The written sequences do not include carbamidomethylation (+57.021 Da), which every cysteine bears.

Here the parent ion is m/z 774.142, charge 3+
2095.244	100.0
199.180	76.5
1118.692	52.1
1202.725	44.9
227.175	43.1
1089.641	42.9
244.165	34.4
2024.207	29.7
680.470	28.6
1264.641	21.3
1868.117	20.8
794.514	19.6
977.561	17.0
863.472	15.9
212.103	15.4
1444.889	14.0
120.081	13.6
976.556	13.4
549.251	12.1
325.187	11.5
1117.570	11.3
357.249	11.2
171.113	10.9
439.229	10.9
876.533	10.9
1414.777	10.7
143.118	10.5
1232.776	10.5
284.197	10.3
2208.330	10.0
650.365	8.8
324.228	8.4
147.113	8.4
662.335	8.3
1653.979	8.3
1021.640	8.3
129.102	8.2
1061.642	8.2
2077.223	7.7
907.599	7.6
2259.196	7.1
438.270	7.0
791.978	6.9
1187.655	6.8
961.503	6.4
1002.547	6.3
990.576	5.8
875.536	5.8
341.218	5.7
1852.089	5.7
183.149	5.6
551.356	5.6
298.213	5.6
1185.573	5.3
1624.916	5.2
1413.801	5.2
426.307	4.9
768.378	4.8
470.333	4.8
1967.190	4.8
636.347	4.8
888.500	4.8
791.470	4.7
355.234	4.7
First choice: LLAGVTIAHGGVLPNINPILLPK (prob. 99%)
Share of listed intensity explained: 54%
Bonds covered: 16 of 22
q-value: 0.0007
What each peak is: {"y1-H2O": 129.102, "y1": 147.113, "a2": 199.180, "internal PN": 212.103, "b2": 227.175, "y2": 244.165, "b3": 298.213, "internal PIL": 324.228, "internal LPN": 325.187, "internal LAGV": 341.218, "b4": 355.234, "y3": 357.249, "internal LPNI": 438.270, "internal PNIN": 439.229, "y4": 470.333, "y6": 680.470, "y15^2": 791.470, "y15^2 isotope": 791.978, "y7": 794.514, "b9": 876.533, "y8": 907.599, "b11": 990.576, "y9": 1021.640, "a12": 1061.642, "b12": 1089.641, "y10": 1118.692, "b13": 1202.725, "y14": 1444.889}

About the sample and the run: Source species: Nicotiana benthamiana. Sample details: material: leaf nuclear fractions and isolated Cajal bodies; extract: fluorescence-activated sorted nuclei and particles, crosslink reversed; method: label-free, Orbitrap Exploris 480, top20 HCD; pooled peak list. For digestion, trypsin was used. Fragment peaks have been charge-reduced to 1+ wherever their charge could be determined.